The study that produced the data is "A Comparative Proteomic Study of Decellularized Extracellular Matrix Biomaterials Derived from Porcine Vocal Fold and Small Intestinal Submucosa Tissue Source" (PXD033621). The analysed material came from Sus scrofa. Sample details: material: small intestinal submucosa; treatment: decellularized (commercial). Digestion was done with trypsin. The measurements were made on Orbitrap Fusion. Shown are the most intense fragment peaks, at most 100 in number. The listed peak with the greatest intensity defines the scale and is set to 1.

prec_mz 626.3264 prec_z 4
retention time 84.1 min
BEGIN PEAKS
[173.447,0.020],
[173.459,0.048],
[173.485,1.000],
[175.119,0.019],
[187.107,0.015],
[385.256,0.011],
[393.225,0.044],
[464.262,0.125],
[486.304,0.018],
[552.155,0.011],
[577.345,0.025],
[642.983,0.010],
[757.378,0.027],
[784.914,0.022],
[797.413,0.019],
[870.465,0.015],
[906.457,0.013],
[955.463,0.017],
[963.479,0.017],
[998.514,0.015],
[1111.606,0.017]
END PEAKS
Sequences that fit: {"AK(cm)LQEEIQLKEEAENNLAAFR": "65%"}
Measured neutral mass: 2501.276 Da
Peak identities: 175.119: y1; 393.225: y3; 464.262: y4; 577.345: y5; 757.378: b6; 784.914: b13 2+; 870.465: b7; 906.457: b15 2+; 963.479: b16 2+; 998.514: b8; 1111.606: b9